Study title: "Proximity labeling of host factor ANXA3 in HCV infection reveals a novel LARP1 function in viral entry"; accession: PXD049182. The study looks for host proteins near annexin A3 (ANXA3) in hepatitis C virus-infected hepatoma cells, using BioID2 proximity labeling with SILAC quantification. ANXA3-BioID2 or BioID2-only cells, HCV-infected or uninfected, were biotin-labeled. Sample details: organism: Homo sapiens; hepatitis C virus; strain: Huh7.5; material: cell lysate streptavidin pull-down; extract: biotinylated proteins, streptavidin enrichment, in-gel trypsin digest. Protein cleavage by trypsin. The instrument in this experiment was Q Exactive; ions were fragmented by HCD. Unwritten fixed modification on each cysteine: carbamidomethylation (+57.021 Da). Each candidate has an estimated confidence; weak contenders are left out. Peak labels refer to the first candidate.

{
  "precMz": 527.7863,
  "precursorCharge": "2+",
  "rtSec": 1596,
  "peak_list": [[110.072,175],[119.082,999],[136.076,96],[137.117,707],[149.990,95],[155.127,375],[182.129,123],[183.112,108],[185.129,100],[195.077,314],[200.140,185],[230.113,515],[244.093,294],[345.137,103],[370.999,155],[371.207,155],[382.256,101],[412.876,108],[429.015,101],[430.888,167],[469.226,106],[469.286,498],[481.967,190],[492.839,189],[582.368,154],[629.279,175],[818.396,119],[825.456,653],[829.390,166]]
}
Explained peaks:
155.13 → y1
382.26 → y3
469.29 → y4
582.37 → y5
825.46 → y7
230.11 → b2
345.14 → b3
137.12 → y1-H2O
Likeliest peptide: TQDQISNIK[+8.0142] (confidence 0.99)
Mods: a heavy SILAC label on K9 | Precursor mass error: +3.3 ppm | Protein: LIM and SH3 domain protein 1 (LASP1, Q14847) | Protein positions: 113-121 | Observed mass: 1053.558 Da | Order not fixed by the main ion series: T1-Q2, N7-I8